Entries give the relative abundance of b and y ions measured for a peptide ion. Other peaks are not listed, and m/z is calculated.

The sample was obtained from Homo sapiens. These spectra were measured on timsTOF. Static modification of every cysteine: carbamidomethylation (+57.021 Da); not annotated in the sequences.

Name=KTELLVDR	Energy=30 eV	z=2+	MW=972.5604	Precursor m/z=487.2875
290.1459 0.715 (y2)
389.2143 0.592 (y3)
472.2766 0.646 (b4)
502.2984 1.000 (y4)
615.3824 0.823 (y5)
744.4250 0.362 (y6)
799.4560 0.454 (b7)
845.4727 0.438 (y7)
END

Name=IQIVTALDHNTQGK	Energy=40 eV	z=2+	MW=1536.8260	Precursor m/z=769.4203
204.1343 0.270 (y2)
242.1499 0.518 (b2)
355.2340 1.000 (b3)
547.2834 0.277 (y5)
626.3872 0.447 (b6)
684.3423 0.787 (y6)
739.4713 0.362 (b7)
799.3693 0.234 (y7)
912.4534 0.567 (y8)
983.4905 0.156 (y9)
1084.5382 0.135 (y10)
1183.6066 0.149 (y11)
1296.6907 0.461 (y12)
END

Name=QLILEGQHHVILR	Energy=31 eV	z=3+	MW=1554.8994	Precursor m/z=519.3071
319.2108 0.389 (y5^2)
387.7403 0.403 (y6^2)
401.2871 0.336 (y3)
480.2803 0.407 (y8^2)
500.3555 1.000 (y4)
544.8016 0.346 (y9^2)
578.3171 0.332 (b10^2)
601.3436 0.654 (y10^2)
637.4144 0.995 (y5)
654.3821 0.275 (b6)
657.8857 0.469 (y11^2)
774.4733 0.232 (y6)
959.5533 0.427 (y8)
1088.5959 0.180 (y9)
END

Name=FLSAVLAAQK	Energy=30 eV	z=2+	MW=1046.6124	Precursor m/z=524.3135
261.1598 0.507 (b2)
346.2085 0.558 (y3)
417.2456 0.341 (y4)
518.2973 0.362 (b5)
530.3297 0.681 (y5)
629.3981 0.978 (y6)
700.4352 0.449 (y7)
702.4185 0.152 (b7)
787.4672 1.000 (y8)
900.5513 0.507 (y9)
END

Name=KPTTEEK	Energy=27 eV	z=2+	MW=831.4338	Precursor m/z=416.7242
276.1554 0.444 (y2)
405.1980 0.810 (y3)
428.2504 0.563 (b4)
506.2457 0.540 (y4)
557.2930 0.437 (b5)
607.2933 0.270 (y5)
686.3356 1.000 (b6)
704.3461 0.913 (y6)
END

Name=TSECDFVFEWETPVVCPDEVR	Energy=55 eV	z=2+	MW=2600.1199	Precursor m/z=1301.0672
403.2299 0.566 (y3)
518.2569 0.512 (y4)
593.1872 1.000 (b5)
615.3097 0.659 (y5)
740.2556 0.457 (b6)
775.3403 0.721 (y6)
839.3240 0.597 (b7)
874.4088 0.450 (y7)
973.4772 0.310 (y8)
986.3924 0.271 (b8)
1070.5299 0.520 (y9)
1115.4351 0.333 (b9)
1171.5776 0.364 (y10)
1300.6202 0.465 (y11)
1301.5143 0.372 (b10)
1531.6046 0.403 (b12)
END

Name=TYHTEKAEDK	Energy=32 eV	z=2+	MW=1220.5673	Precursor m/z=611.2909
262.1397 0.980 (y2)
265.1183 0.097 (b2)
402.1772 0.680 (b3)
462.2195 0.515 (y4)
632.2675 0.466 (b5)
719.3570 0.563 (y6)
820.4047 0.631 (y7)
831.3995 0.573 (b7)
957.4636 1.000 (y8)
960.4421 0.311 (b8)
1075.4691 0.350 (b9)
END